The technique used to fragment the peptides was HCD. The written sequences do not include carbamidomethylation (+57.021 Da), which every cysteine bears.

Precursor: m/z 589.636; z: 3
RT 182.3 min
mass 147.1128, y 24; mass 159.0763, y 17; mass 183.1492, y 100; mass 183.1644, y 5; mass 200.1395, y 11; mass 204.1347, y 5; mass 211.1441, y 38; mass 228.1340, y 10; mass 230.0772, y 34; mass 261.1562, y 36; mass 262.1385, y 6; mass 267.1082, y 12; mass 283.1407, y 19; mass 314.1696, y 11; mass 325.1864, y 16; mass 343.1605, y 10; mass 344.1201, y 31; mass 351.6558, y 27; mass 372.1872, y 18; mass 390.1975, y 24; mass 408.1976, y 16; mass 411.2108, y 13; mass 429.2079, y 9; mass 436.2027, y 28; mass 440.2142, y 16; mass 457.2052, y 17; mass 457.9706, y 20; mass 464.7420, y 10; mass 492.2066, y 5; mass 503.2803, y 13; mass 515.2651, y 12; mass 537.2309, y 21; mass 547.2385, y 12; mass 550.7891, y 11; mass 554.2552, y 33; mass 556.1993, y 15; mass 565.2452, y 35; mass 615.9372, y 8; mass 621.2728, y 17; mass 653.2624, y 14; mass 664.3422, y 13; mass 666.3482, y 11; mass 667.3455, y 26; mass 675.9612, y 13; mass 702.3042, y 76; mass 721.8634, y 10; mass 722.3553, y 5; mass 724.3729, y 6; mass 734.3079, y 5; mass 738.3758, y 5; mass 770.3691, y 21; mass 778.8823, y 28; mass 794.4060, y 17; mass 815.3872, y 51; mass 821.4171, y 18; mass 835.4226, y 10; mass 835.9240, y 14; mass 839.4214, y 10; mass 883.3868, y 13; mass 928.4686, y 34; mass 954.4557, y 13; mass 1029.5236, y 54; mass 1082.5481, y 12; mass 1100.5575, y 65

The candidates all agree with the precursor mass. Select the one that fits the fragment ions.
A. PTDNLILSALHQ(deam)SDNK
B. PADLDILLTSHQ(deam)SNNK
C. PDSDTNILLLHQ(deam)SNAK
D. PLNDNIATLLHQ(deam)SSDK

The peptide is PLNDNIATLLHQ(deam)SSDK (D). How many b and y ions does each candidate match? 3 for A, 3 for B, 3 for C and 26 for D.

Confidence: near certain, 99%
Labelled peaks: y1 +K 147.1128, y2 +D 262.1385, y4 +SS 436.2027, y5 +Q(deam) 565.2452, y6 +H 702.3042, y6++ 351.6558, y7 +L 815.3872, y7++ 408.1976, y8 +L 928.4686, y8++ 464.7420, y9 +T 1029.5236, y9++ 515.2651, y10 +A 1100.5575, y10++ 550.7891, y12++ +NI 664.3422, y13++ +D 721.8634, y14++ +N 778.8823, y15++ +L 835.4226, b2 +PL 211.1441, b3 +N 325.1864, b4 +D 440.2142, b5 +N 554.2552, b6 +I 667.3455, b7 +A 738.3758, b8 +T 839.4214, b12++ 666.3482, y5-H2O 547.2385, y10-H2O 1082.5481, y14-NH3++ 770.3691, b5-NH3 537.2309, b8-H2O 821.4171, a2 183.1492, int. LN-CO 200.1395, int. LN 228.1340, int. ND 230.0772, int. HQ(deam) 267.1082, int. LND 343.1605, int. NDN 344.1201, int. LNDN 457.2052, y15++ iso1 835.9240